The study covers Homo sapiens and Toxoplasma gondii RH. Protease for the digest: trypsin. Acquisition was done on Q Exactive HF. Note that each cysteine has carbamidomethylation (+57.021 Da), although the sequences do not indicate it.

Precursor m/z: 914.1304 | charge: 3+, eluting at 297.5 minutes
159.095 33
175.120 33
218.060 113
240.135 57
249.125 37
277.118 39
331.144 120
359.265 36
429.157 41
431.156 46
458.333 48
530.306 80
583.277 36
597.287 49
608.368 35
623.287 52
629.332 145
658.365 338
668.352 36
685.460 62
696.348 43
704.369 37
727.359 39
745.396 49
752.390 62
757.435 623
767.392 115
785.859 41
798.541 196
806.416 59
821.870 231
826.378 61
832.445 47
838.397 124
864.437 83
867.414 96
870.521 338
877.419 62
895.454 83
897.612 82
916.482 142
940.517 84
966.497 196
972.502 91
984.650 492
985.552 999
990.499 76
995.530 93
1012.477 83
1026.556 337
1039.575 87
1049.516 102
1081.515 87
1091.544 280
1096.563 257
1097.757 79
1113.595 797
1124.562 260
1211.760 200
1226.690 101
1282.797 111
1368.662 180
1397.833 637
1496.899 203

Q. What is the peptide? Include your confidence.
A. EFLQNLHLEENM[Oxidation]LQDIVQNIQR
Estimated probability: 0.99

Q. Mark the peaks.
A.
y8	985.552
y9	1113.595
y6	757.435
y7	870.521
y5	658.365
b9	1124.562
y9-NH3	1096.563
y10	1226.690
b8	995.530
b7-H2O	864.437
y4	530.306
b6	745.396
b2	277.118
a2	249.125
y1	175.120
Probable second peptide in the scan: GCIVDANLSVLNLVIVK/2 at m/z 914.03, with b2 218.060, b3 331.144, y3 359.265, y4 458.333, y6 685.460, y8 897.612, y9 984.650, y13 1397.833